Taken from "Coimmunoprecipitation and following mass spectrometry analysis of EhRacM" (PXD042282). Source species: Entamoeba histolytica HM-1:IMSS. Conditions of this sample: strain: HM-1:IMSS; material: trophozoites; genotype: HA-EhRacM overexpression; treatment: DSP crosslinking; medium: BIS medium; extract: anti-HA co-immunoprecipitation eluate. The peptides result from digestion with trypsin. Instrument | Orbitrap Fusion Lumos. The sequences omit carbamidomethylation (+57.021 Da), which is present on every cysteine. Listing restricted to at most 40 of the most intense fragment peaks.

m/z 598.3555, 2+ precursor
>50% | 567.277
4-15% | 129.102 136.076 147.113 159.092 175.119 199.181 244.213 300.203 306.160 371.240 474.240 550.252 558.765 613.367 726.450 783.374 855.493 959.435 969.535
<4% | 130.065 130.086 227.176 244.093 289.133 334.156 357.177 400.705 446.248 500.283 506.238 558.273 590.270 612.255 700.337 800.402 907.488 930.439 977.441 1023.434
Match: LINEIIEPVR, probability 99%
Molecular formula: C54H94N14O16
Precursor mass error: -0.6 ppm
Explained intensity: 24%
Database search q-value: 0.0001
Stretches of unproven order: P8-V9
Annotated peaks: 175.119 is y1, 199.181 is a2, 227.176 is b2, 357.177 is internal INE, 371.240 is y3, 500.283 is y4, 613.367 is y5, 726.450 is y6, 855.493 is y7, 969.535 is y8